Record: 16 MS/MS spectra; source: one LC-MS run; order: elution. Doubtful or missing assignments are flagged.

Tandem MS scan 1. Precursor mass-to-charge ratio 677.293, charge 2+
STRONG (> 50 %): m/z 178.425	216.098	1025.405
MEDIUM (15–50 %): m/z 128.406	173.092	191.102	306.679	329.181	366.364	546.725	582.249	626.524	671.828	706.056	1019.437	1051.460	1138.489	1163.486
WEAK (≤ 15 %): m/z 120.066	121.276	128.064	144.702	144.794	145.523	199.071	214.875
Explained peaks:
  120.066 y1
  173.092 y2-H2O
  191.102 y2
  199.071 b2-NH3
  216.098 b2
  329.181 b3
  546.725 b9^2
  582.249 b10^2
  1025.405 y9
  1138.489 y10
  1163.486 b10
Candidate: SQLC[Carbamidomethyl]EC[Carbamidomethyl]DKAAAT
Conf.: highly likely, 85%
Competing matches: anything else (less likely, 15%)
Calculated mass: 1352.5701 Da; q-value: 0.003; Species: Homo sapiens; Precursor neutral mass: 1352.571 Da

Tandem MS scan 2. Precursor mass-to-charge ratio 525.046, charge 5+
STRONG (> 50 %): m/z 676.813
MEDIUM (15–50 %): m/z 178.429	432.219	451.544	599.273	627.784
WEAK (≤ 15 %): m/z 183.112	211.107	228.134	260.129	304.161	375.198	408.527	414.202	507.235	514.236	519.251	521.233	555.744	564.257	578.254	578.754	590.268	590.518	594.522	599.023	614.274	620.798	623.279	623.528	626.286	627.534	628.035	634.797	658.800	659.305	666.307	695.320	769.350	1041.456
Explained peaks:
  211.107 b2-NH3
  228.134 b2
  260.129 y5^2
  304.161 y2
  375.198 y3
  432.219 y4
  451.544 y13^3
  519.251 y5
  578.254 b12^2
  578.754 b12^2 iso1
  626.286 b13-NH3^2
  634.797 b13^2
  676.813 y13^2
  769.350 y23^3
Candidate: LNSDGSHSKGDGIPDRFSGSSSGAER at M+1
Conf.: highly likely, 90%
Calculated mass: 2619.1909 Da; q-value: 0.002; Species: Homo sapiens; Precursor neutral mass: 2620.194 Da (M+1 peak)

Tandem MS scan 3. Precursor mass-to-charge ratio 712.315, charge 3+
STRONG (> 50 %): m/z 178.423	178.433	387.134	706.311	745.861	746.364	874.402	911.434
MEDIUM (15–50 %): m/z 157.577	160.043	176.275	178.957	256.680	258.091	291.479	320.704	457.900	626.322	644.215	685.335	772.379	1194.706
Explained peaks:
  258.091 b2
  387.134 b3
  644.215 b5
  685.335 y6
  745.861 y13^2
  746.364 y13^2 iso1
  874.402 y15^2
  911.434 y8
Candidate: C[Carbamidomethyl]PEPC[Carbamidomethyl]PPPKC[Carbamidomethyl]PEPC[Carbamidomethyl]PPSK at M+1
Conf.: about even, 50%
Competing matches: C[Carbamidomethyl]PEPC[Carbamidomethyl]PPPKC[Carbamidomethyl]PEPC[Carbamidomethyl]PSPK at M+1 (about even, 40%)
More than one peptide fits the precursor and some of the fragments.
Precursor neutral mass: 2133.923 Da (M+1 peak)

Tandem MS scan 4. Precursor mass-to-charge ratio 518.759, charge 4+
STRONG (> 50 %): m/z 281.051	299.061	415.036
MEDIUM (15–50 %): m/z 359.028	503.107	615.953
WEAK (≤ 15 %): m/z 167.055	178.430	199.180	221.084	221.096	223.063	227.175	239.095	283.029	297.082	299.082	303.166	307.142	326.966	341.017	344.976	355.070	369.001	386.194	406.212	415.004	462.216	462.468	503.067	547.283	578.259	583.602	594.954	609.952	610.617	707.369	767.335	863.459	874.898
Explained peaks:
  199.180 a2
  227.175 b2
  307.142 y2
  386.194 y6^2
  406.212 y3
  462.216 y16^4
  462.468 y16^4 iso1
  578.259 y10-NH3^2
  583.602 y15^3
  615.953 y16^3
  767.335 y13^2
  874.898 y15^2
Candidate: LLPSKDVM[Oxidation]QGTDEHVVC[Carbamidomethyl]K
Conf.: more likely than not, 65%
Competing matches: anything else (less likely, 35%)
Precursor neutral mass: 2071.007 Da

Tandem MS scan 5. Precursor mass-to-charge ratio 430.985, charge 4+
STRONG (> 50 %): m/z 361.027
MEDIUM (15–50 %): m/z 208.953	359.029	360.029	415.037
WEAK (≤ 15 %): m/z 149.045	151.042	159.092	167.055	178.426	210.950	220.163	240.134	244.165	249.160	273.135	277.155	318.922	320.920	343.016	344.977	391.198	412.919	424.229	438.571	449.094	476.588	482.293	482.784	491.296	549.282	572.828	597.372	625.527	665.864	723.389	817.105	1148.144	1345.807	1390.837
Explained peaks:
  159.092 imm(W)
  244.165 y2
  249.160 a2
  277.155 b2
  391.198 b3
  482.784 y9-NH3^2
  491.296 y9^2
  572.828 y10^2
  597.372 y6
  665.864 y11^2
Candidate: YLNWYQQKPGKAPK
Conf.: highly likely, 90%
Calculated mass: 1719.9097 Da; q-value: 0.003; Precursor neutral mass: 1719.911 Da

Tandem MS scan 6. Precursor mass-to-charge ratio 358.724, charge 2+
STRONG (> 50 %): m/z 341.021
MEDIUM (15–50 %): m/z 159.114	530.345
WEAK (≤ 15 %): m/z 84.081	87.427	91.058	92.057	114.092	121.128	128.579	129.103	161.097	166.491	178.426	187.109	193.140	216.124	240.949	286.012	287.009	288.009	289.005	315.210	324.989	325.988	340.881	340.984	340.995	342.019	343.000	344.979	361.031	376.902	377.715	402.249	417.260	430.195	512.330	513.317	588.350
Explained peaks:
  84.081 imm(K-NH3)
  129.103 y1-H2O
  159.114 a2
  187.109 b2
  315.210 y6^2
  417.260 y4
  513.317 b5
  530.345 y5
Candidate: SVLRGGK
Conf.: highly likely, 95%
Calculated mass: 715.4341 Da; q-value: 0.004; Precursor neutral mass: 715.433 Da

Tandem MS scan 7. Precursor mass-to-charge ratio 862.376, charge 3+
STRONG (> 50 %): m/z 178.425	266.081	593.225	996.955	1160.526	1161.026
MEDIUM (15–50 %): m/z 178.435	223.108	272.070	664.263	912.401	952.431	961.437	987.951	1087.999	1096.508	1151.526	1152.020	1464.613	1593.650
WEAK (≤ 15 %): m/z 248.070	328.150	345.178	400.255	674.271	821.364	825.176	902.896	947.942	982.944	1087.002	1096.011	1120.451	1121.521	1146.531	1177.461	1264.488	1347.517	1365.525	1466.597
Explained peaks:
  223.108 a2
  248.070 y2-H2O
  266.081 y2
  328.150 internal PTE
  345.178 internal GSTV
  400.255 internal KTVA
  593.225 y5
  664.263 y6
  674.271 b12-H2O^2
  902.896 b16-H2O^2
  952.431 b17-H2O^2
  961.437 b17^2
  987.951 b18-H2O^2
  996.955 b18^2
  1087.002 b20-H2O^2
  1096.011 b20^2
  1096.508 b20^2 iso1
  1120.451 b9
  1121.521 y10
  1151.526 b21-H2O^2
  1152.020 b21-NH3^2
  1160.526 b21^2
  1161.026 b21^2 iso1
  1177.461 b10
  1264.488 b11
  1347.517 b12-H2O
  1365.525 b12
  1464.613 b13
  1593.650 b14
Candidate: SYS[Formyl]C[Carbamidomethyl]QVTHEGSTVEKTVAPTEC[Carbamidomethyl]S
Conf.: less likely, 15%
Competing matches: S[Formyl]YSC[Carbamidomethyl]QVTHEGSTVEKTVAPTEC[Carbamidomethyl]S (less likely, 15%); SYSC[Carbamidomethyl]QVT[Formyl]HEGSTVEKTVAPTEC[Carbamidomethyl]S (less likely, 10%); anything else (about even, 60%)
These differ only in where the modification sits.
Precursor neutral mass: 2584.106 Da

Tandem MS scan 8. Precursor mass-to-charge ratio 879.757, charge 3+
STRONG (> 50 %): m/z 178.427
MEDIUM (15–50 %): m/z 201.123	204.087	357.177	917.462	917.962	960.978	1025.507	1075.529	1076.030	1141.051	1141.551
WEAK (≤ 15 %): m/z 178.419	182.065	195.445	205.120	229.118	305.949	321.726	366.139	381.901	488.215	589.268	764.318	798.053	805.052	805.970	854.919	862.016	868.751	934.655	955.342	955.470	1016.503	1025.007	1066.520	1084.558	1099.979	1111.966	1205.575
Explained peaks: nothing assigned
Candidate: no confident match
Precursor neutral mass: 2636.249 Da

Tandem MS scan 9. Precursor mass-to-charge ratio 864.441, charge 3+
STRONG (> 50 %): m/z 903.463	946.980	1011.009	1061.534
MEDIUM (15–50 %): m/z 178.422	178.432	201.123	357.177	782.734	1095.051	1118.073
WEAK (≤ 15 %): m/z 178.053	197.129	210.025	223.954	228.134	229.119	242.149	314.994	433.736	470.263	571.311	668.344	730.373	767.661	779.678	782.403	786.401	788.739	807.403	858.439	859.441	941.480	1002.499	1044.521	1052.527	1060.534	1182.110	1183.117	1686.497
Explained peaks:
  201.123 a2
  229.119 b2
  242.149 internal IQ
  357.177 b3
  470.263 b4
  571.311 b5
  786.401 b7
  858.439 parent-H2O^3
  903.463 y17^2
  946.980 y18^2
  1011.009 y19^2
  1052.527 y20-H2O^2
  1061.534 y20^2
  1118.073 y21^2
  1182.110 y22^2
Candidate: DIQLTQSPSSLSASVGDRVTITC[Carbamidomethyl]R
Conf.: highly likely, 90%
Calculated mass: 2590.3021 Da; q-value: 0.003; Species: Homo sapiens; Precursor neutral mass: 2590.301 Da

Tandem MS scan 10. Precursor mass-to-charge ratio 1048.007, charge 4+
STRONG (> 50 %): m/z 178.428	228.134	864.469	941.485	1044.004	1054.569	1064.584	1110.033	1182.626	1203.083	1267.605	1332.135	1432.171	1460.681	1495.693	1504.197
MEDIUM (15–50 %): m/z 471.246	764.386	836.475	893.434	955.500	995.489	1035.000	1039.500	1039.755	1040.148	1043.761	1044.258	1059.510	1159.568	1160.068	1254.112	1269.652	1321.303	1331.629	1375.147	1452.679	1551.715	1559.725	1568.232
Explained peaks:
  228.134 b2
  471.246 b8^2
  764.386 b14^2
  864.469 y8
  941.485 b8
  1043.761 parent-NH3^4
  1044.004 parent-NH3^4 iso1
  1044.258 parent-NH3^4 iso2
  1054.569 b9
  1059.510 y19^2
  1064.584 y10
  1110.033 y20^2
  1159.568 y21^2
  1160.068 y21^2 iso1
  1182.626 b10
  1203.083 y22^2
  1267.605 y23^2
  1269.652 b11
  1321.303 y36^3
  1331.629 y24^2
  1332.135 y24^2 iso1
  1375.147 y25^2
  1432.171 y26^2
  1460.681 y27^2
  1495.693 y28-NH3^2
  1504.197 y28^2
  1559.725 y29-NH3^2
  1568.232 y29^2
Candidate: VQWKVDNALQSGNSQESVTEQDSKDSTYSLS[Formyl]STLTLSK
Conf.: less likely, 5%
Competing matches: VQWKVDNALQSGNSQESVTEQDSKDSTYSLSS[Formyl]TLTLSK (less likely, 5%); VQWKVDNALQSGNSQESVTEQDSKDSTYS[Formyl]LSSTLTLSK (less likely, 5%); VQWKVDNALQSGNSQESVTEQDSKDSTYSLSSTLTLS[Formyl]K (less likely, 5%); anything else (more likely than not, 80%)
These differ only in where the modification sits.
Precursor neutral mass: 4187.999 Da

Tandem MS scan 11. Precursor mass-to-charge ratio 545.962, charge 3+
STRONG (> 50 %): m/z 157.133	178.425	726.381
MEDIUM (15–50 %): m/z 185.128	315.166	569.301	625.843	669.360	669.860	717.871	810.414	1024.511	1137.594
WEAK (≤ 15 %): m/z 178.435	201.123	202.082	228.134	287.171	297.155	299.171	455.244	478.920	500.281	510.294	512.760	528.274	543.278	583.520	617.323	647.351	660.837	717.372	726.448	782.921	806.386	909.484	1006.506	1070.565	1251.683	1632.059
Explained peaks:
  157.133 a2
  185.128 b2
  201.123 y2-H2O
  202.082 internal NS
  228.134 internal LN
  297.155 internal LNS-H2O
  299.171 b3
  315.166 internal LNS
  455.244 y7^2
  510.294 y4
  512.760 y8^2
  569.301 y9^2
  625.843 y10^2
  647.351 y5
  669.360 y11^2
  669.860 y11^2 iso1
  717.372 y12-H2O^2
  717.871 y12-NH3^2
  726.381 y12^2
  782.921 y13^2
  810.414 y6
  909.484 y7
  1006.506 y8-H2O
  1024.511 y8
  1137.594 y9
Candidate: ALNSIIDVYHKYSL
Conf.: almost certain, 99%
Calculated mass: 1634.8668 Da; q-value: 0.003; Species: Homo sapiens; Precursor neutral mass: 1634.864 Da

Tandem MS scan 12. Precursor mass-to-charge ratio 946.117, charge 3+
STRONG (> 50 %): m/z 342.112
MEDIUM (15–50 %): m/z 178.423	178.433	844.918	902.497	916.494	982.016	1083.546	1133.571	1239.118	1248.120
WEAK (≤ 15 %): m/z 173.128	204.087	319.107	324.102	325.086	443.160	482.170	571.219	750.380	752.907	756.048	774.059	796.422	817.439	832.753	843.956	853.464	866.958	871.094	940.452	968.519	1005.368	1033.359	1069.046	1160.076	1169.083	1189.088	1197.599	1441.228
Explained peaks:
  173.128 a2
  319.107 internal GTC[Carbamidomethyl]
  324.102 y2-H2O
  342.112 y2
  443.160 y3
  482.170 y4-H2O
  571.219 y5
  752.907 b14^2
  817.439 b8
  866.958 b16^2
  916.494 b17^2
  940.452 parent-NH3^3
  982.016 b18^2
  1005.368 y9
  1133.571 b21^2
  1160.076 b22-H2O^2
  1169.083 b22^2
  1189.088 b23-NH3^2
  1197.599 b23^2
  1239.118 b24-H2O^2
  1248.120 b24^2
Candidate: TVDKSTGKPTLYNVS[Formyl]LVMSDTAGTC[Carbamidomethyl]Y
Conf.: less likely, 25%
Competing matches: TVDKSTGKPTLYNVSLVMSDT[Formyl]AGTC[Carbamidomethyl]Y (less likely, 10%); anything else (more likely than not, 65%)
These differ only in where the modification sits.
Precursor neutral mass: 2835.329 Da

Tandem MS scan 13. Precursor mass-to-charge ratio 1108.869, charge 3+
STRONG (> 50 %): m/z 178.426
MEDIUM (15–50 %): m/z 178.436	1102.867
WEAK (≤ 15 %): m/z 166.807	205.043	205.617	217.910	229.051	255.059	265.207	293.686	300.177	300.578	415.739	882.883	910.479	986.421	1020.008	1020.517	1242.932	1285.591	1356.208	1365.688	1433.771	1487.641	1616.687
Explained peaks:
  910.479 b17-NH3^2
  986.421 y8
  1020.008 b19^2
  1020.517 b19^2 iso1
  1102.867 parent-NH3^3
  1285.591 y10
  1365.688 b13
  1487.641 y12
  1616.687 y13
Candidate: ESGPTTYKVTSTLTIKESDWLGQSMFTC[Carbamidomethyl]R at M+1
Conf.: about even, 60%
Competing matches: anything else (about even, 40%)
Precursor neutral mass: 3323.585 Da (M+1 peak)

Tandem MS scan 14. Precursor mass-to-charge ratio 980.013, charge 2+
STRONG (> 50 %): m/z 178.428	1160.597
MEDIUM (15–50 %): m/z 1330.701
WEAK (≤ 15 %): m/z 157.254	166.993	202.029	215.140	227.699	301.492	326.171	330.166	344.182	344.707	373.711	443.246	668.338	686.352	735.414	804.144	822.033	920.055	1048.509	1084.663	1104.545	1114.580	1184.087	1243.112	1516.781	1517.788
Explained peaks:
  215.140 b2
  326.171 b3-H2O
  330.166 internal TEV
  344.182 b3
  443.246 b4
  668.338 b6-H2O
  686.352 b6
  1160.597 y10
  1330.701 y12
  1516.781 y13
  1517.788 y13 iso1
Candidate: ITEVWGIPS[Formyl]PIDTVFTR
Conf.: less likely, 35%
Competing matches: anything else (more likely than not, 65%)
Precursor neutral mass: 1958.011 Da

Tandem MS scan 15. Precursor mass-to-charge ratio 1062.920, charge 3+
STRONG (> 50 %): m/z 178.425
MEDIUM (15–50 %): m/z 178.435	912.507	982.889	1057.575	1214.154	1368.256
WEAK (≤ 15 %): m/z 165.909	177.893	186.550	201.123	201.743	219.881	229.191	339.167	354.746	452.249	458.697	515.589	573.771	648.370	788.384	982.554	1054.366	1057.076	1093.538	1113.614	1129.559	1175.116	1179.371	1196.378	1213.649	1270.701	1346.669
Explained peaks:
  339.167 b3
  452.249 b4
  648.370 b6
  982.554 y27^3
  982.889 y27^3 iso1
  1057.076 y19^2
  1057.575 b10-NH3
  1113.614 y20^2
  1213.649 y22^2
  1368.256 y25^2
Candidate: [Formyl]-NVPLPVIAELPPKVSVFVPPRDGFFGNPR
Conf.: less likely, 35%
Competing matches: anything else (more likely than not, 65%)
Precursor neutral mass: 3185.738 Da

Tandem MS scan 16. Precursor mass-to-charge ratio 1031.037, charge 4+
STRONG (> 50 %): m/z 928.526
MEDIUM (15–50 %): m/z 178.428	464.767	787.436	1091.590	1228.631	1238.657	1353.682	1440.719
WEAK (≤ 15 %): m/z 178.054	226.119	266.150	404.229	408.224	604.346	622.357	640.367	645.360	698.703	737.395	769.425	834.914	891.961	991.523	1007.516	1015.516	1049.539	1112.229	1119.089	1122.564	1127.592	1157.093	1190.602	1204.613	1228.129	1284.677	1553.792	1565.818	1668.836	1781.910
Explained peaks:
  226.119 internal PGA
  404.229 y3
  408.224 b5-H2O
  464.767 y9^2
  604.346 y5
  622.357 b7-H2O
  640.367 b7
  645.360 internal PSVTLF
  769.425 b8-H2O
  787.436 b8
  928.526 y9
  991.523 y18^2
  1091.590 y10
  1112.229 y31^3
  1228.129 b24^2
  1238.657 y11
  1284.677 b25^2
  1353.682 y12
  1440.719 y13
  1553.792 y14
Candidate: AAPSVTLFPPSSEELQANKATLVCLISDFYPGAVTVAWK
Conf.: highly likely, 90%
Calculated mass: 4120.1231 Da; Precursor neutral mass: 4120.119 Da

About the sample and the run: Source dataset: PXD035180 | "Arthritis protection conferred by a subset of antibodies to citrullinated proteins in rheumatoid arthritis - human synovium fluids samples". Species sampled: Homo sapiens. Conditions of this sample: material: synovial fluid, immunoprecipitated; clinical group: rheumatoid arthritis. The proteins underwent trypsin digestion. Fragmentation was carried out by HCD, with Orbitrap Fusion Lumos as the instrument.